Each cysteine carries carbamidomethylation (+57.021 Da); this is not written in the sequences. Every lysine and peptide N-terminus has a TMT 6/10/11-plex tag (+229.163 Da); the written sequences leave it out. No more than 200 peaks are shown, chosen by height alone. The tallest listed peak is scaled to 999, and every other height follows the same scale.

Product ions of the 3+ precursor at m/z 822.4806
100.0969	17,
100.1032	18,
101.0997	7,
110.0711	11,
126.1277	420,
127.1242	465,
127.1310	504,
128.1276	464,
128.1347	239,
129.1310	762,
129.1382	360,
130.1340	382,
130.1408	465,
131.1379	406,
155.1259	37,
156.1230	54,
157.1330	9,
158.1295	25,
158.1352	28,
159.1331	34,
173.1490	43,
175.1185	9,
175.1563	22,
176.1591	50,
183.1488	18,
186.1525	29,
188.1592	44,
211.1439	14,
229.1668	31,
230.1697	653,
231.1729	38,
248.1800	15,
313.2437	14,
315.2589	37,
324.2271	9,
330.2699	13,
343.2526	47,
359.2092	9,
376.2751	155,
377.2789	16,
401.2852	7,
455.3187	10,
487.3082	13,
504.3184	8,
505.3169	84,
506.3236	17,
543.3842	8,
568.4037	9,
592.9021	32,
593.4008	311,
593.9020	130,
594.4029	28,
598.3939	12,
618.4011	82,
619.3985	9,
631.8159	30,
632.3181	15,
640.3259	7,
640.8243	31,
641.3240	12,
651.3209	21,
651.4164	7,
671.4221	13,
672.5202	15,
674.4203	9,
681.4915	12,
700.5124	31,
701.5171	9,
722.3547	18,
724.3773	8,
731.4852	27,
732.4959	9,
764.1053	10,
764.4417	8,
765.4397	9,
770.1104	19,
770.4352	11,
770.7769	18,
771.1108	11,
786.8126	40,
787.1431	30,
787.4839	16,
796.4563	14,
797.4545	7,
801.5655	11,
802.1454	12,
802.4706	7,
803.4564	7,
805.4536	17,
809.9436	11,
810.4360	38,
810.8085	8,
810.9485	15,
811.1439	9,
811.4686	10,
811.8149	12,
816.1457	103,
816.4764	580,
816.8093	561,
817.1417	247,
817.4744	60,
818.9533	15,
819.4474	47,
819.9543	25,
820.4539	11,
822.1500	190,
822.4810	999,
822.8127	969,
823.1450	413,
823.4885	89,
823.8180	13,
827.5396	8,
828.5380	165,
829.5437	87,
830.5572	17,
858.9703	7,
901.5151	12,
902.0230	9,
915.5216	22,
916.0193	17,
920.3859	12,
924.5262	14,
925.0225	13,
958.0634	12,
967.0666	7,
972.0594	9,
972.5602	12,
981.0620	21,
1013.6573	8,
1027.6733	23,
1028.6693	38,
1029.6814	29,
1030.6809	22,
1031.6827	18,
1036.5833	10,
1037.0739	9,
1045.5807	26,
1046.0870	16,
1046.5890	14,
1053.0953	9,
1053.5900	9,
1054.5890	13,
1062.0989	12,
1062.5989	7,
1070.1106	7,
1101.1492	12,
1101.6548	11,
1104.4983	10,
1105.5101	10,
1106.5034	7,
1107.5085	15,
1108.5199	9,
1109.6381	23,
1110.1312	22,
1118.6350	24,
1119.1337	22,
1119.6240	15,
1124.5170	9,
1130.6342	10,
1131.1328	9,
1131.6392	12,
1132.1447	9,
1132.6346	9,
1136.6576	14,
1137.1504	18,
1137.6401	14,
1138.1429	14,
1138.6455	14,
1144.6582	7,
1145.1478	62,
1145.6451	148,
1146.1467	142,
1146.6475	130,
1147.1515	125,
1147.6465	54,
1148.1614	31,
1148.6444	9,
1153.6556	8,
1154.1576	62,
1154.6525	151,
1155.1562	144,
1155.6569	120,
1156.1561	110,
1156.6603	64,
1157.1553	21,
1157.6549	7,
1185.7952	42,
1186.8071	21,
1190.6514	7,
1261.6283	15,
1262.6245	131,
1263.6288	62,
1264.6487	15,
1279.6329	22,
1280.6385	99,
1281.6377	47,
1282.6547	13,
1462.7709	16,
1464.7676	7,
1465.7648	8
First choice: unknown
Measured neutral mass: 2464.420 Da

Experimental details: Sampled organism(s): Bos taurus. Plasma proteins reduced (DTT), alkylated (IAA), acetone-precipitated, trypsin-digested, TMT 10plex labelled with a pooled internal standard (126); nano-LC C18 120 min gradient, Q Exactive Plus, positive mode, DDA Top8, HCD. Sample details: strain: Holstein; material: blood plasma. Digestion enzyme: trypsin. Instrument: Q Exactive Plus.